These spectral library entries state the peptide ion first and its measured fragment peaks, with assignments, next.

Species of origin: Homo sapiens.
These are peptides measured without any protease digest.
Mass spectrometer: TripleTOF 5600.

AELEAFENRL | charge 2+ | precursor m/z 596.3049
102.056 27 imm(E)
171.188 25
173.095 58 a2
175.087 26
175.093 26
201.088 78 b2
201.092 52
221.094 27
243.134 54
314.162 26
345.174 29
401.188 45
402.251 28 y3
402.257 26
486.246 21
531.270 22
531.287 25 y4
531.294 32
678.341 36
678.347 36
678.356 71 y5
678.370 35
678.383 25
714.386 25
749.367 36
749.378 45
749.385 45
749.392 47 y6
749.400 37
749.409 100
878.423 58
878.433 87 y7
878.443 68
991.512 31
991.528 31 y8
991.535 21
991.543 21
1027.542 21
1173.515 34
1191.547 35
Confidence: 99%

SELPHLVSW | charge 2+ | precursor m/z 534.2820
70.068 15
72.083 14 imm(V)
84.083 47
86.097 26 imm(L/I)
110.074 14 imm(H)
129.103 41
154.051 12
159.093 22 imm(W)
171.076 16
189.086 71 a2
205.098 41 y1
217.081 95 b2
217.094 10
235.120 87 PH internal
246.121 10
251.148 12 HL internal
251.154 13
292.130 53 y2
292.141 18
348.193 11
348.208 30
375.134 100
378.219 15
413.245 12
447.269 17 PHLV internal
447.280 24
560.366 14
564.286 21 b5
641.339 10 y5
649.376 20
677.361 15 b6
738.386 33
738.400 41 y6
776.409 13
776.430 34 b7
851.476 41 y7
863.460 20 b8
1063.728 10
1067.546 10 parent
1067.647 13
Confidence: 99%